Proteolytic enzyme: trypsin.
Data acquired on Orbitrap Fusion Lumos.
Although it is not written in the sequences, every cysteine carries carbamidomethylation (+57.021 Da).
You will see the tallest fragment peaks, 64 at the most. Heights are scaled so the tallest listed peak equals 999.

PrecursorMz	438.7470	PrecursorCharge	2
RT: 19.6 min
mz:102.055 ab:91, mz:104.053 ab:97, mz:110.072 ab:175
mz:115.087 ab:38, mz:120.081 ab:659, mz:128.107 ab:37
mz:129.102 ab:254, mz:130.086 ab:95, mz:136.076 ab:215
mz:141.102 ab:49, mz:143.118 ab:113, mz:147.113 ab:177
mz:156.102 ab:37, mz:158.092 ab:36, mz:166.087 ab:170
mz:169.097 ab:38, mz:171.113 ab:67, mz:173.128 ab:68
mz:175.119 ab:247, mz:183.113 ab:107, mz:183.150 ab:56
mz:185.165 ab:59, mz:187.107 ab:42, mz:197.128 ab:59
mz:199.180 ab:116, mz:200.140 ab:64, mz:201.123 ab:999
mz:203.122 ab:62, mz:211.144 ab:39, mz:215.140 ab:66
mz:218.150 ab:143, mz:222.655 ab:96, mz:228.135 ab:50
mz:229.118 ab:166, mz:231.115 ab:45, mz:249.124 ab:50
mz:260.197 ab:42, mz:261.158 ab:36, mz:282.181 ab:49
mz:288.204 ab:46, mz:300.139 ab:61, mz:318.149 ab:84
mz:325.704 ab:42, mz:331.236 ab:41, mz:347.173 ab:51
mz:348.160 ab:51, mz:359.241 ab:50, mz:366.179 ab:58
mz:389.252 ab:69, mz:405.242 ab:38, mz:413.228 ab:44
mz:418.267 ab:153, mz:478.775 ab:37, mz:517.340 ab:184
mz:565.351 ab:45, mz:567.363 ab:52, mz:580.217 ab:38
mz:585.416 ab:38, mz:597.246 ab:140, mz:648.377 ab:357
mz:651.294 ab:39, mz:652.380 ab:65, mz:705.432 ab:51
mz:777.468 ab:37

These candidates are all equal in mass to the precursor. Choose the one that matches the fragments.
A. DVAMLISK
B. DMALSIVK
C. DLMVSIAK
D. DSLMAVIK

C, that is, DLMVSIAK. Matched ions (b and y): 1 for A, 1 for B, 7 for C and 2 for D.

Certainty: almost certain, 99%
Labelled peaks: {"201.123": "a2", "648.377": "y6", "129.102": "y1-H2O", "517.340": "y5", "147.113": "y1", "229.118": "b2", "418.267": "y4", "218.150": "y2", "104.053": "immonium M", "130.086": "y1-NH3", "318.149": "int. MVS", "200.140": "y2-H2O", "300.139": "int. MVS-H2O", "331.236": "y3"}